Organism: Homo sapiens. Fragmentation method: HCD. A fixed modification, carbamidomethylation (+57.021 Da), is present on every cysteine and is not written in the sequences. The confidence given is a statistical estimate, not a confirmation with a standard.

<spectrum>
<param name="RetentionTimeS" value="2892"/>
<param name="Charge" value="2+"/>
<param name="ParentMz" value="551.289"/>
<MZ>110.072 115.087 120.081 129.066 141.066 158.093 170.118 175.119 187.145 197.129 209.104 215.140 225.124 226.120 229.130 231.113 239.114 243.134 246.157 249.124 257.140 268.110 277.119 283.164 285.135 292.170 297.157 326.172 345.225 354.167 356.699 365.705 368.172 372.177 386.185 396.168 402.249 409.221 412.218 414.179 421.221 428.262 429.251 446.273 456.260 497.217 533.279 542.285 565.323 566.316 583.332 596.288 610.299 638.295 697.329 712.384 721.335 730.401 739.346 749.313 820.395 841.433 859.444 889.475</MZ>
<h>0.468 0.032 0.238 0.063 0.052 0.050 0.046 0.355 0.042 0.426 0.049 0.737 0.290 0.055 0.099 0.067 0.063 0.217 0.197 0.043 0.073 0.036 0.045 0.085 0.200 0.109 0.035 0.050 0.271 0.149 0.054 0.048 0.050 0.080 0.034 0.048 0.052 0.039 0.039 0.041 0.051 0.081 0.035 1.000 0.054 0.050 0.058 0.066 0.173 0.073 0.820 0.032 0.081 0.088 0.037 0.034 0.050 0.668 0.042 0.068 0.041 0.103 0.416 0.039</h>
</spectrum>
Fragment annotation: 175.119 y1 +R; 246.157 y2 +A; 345.225 y3 +V; 446.273 y4 +T; 583.332 y5 +H; 292.170 y5^2+; 730.401 y6 +F; 365.705 y6^2+; 859.444 y7 +E; 243.134 b2 +EL; 372.177 b3 +E; 158.093 y1-NH3; 229.130 y2-NH3; 428.262 y4-H2O; 429.251 y4-NH3; 565.323 y5-H2O; 283.164 y5-H2O^2+; 712.384 y6-H2O; 356.699 y6-H2O^2+; 841.433 y7-H2O; 421.221 y7-H2O^2+; 225.124 b2-H2O; 354.167 b3-H2O; 638.295 b5-H2O; 739.346 b6-H2O; 215.140 a2; 542.285 p-H2O^2+; 239.114 int HT; 249.124 int EF-CO; 257.140 int FH-CO; 277.119 int EF; 285.135 int FH; 368.172 int FHT-H2O; 386.185 int FHT; 396.168 int EFH-H2O; 409.221 int HTVA; 414.179 int EFH; 110.072 imm. H; 120.081 imm. F
Sequences that fit:
1. ELEFHTVAR [0.99]
Modified residues: none
Molecular formula: C49H76N14O15